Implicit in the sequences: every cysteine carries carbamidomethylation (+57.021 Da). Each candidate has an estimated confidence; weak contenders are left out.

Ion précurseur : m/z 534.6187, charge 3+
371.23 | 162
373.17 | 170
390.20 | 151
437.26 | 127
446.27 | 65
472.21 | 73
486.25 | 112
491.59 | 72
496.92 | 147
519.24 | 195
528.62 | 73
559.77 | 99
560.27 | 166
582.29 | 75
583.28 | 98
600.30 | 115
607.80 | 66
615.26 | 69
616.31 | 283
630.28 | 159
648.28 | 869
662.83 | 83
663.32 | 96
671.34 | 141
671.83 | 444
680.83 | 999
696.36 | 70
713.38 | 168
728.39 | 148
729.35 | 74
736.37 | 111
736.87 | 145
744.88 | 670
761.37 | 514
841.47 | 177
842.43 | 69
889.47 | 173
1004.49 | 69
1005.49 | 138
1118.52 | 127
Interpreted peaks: none made
Peptide candidates: unassigned
Neutral mass: 1600.834 Da

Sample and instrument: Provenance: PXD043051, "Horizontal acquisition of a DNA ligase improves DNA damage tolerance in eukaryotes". Sample species: Adineta vaga. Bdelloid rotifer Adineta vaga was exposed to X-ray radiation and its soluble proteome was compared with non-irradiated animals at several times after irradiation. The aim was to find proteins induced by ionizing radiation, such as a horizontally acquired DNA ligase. Sample conditions: material: whole animal soluble protein extract. The proteins underwent trypsin digestion. The experiment used timsTOF Pro as its mass spectrometer.